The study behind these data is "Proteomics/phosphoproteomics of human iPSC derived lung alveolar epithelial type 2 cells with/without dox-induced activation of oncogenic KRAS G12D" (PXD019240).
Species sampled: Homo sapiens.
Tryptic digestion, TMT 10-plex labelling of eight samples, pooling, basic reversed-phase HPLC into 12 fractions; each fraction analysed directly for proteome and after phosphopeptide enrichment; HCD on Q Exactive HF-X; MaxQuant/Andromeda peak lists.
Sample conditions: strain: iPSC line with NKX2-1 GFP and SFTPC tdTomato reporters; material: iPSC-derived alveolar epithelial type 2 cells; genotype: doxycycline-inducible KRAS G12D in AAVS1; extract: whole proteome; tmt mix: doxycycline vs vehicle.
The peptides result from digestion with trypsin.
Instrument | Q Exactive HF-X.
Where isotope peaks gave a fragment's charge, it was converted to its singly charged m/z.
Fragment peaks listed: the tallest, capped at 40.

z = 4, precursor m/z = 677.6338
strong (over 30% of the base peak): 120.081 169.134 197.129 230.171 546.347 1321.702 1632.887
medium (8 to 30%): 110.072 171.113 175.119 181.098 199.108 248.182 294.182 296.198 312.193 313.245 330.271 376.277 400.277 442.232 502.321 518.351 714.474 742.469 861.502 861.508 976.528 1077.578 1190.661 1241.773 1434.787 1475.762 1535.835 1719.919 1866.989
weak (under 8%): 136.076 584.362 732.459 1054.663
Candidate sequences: {"STK(tmt)PVVFSPTLMLTDEEK(tmt)AR": 0.99}
Mods: a TMT 6/10/11-plex tag on K3 and a TMT 6/10/11-plex tag on K18 | Formula: C115[13C]8H205N27[15N]2O36S | Mass error: +1.1 ppm | Share of listed intensity explained: 83% | Source protein: Ubiquitin carboxyl-terminal hydrolase 8 (USP8, P40818) | Position in protein: 445-464 | Stretches of unproven order: S1-K3, P4-V5, E17-A19
Annotated peaks: 120.081 F immonium, 169.134 int. PV-CO, 171.113 int. PT-CO, 175.119 y1, 181.098 int. PT-H2O, 197.129 int. PV, 199.108 int. PT, 230.171 tag ion, 294.182 int. PTL-H2O, 296.198 int. PVV, 312.193 int. PTL, 518.351 a3, 546.347 b3, 714.474 a5, 732.459 y4, 742.469 b5, 861.502 y5, 976.528 y6, 1077.578 y7, 1190.661 y8, 1321.702 y9, 1434.787 y10, 1535.835 y11, 1632.887 y12, 1719.919 y13, 1866.989 y14